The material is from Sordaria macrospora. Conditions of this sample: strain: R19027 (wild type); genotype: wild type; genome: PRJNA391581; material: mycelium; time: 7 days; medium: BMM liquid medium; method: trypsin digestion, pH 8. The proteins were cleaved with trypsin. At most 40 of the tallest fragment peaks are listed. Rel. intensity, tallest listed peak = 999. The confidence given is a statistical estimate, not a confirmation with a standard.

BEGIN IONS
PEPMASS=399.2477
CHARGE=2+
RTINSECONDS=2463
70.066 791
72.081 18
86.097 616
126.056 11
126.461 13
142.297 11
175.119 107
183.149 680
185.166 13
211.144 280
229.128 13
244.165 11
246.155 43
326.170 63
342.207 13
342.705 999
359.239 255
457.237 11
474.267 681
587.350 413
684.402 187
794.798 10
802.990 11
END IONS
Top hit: LPIDLAR, toss-up, 50% / LPIDIAR, toss-up, 50%
The I/L forms fit the peaks equally well.
Observed mass: 796.481 Da
Fragment matches, taking the likeliest candidate: 70.066 (Imm-P); 86.097 (Imm-L/I); 175.119 (y1); 183.149 (a2); 211.144 (b2); 229.128 (y2-NH3); 246.155 (y2); 326.170 (internal PID); 342.705 (y6 2+); 359.239 (y3); 457.237 (y4-NH3); 474.267 (y4); 587.350 (y5); 684.402 (y6)